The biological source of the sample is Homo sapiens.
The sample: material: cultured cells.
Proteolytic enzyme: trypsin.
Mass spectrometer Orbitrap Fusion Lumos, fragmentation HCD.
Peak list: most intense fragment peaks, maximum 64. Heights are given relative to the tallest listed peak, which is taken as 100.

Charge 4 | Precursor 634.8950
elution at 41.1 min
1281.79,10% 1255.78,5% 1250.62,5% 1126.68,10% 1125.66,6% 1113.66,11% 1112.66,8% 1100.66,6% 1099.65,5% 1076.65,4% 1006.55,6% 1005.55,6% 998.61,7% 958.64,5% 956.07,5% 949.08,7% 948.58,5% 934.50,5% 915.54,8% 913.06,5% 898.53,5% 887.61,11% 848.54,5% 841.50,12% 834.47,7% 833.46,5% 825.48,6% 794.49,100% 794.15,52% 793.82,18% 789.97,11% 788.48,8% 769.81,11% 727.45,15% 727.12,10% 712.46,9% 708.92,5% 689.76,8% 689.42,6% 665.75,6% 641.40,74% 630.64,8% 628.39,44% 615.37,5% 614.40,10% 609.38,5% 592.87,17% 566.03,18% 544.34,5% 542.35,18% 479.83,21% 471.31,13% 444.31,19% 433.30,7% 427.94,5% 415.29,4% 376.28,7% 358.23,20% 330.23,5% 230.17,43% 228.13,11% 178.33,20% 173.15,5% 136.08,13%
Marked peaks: y1 (376.28), y2 (433.30), y4 (887.61), y4^2 (444.31), y5 (958.64), y5^2 (479.83), y6^2 (544.34), y7^2 (592.87), y8 (1281.79), y8^2 (641.40), y8^3 (427.94), y10^2 (848.54), y10^3 (566.03), y11^2 (913.06), y12^2 (948.58), y13^3 (665.75), y14^3 (689.42), y15^3 (727.12), b1 (358.23), b2 (471.31), b3 (542.35), b5 (712.46), b6 (841.50), b7 (898.53), b8 (1255.78), b8^2 (628.39), b11^2 (789.97), b12^2 (825.48), y2-18 (415.29), a1 (330.23), precursor-17^4 (630.64), whole tag (230.17), y14^3+i (689.76), y15^3+i (727.45), y12^2+i (949.08)
Rank 1: [TMT6plex]-QLAVAEGK[TMT6plex]PPEAPK[TMT6plex]GK[TMT6plex]
Chance of being right: 0.99
Next best: none in contention
Modifications: a TMT 6/10/11-plex tag on the N-terminus, a TMT 6/10/11-plex tag on K8, a TMT 6/10/11-plex tag on K14 and a TMT 6/10/11-plex tag on K16
Elemental formula: C104[13C]16H202N24[15N]4O30
Calculated monoisotopic mass: 2535.5560 Da
Precursor error: -2.0 ppm
Matched intensity: 56%
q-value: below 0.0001
Protein's organism: Homo sapiens
Precursor neutral mass: 2535.551 Da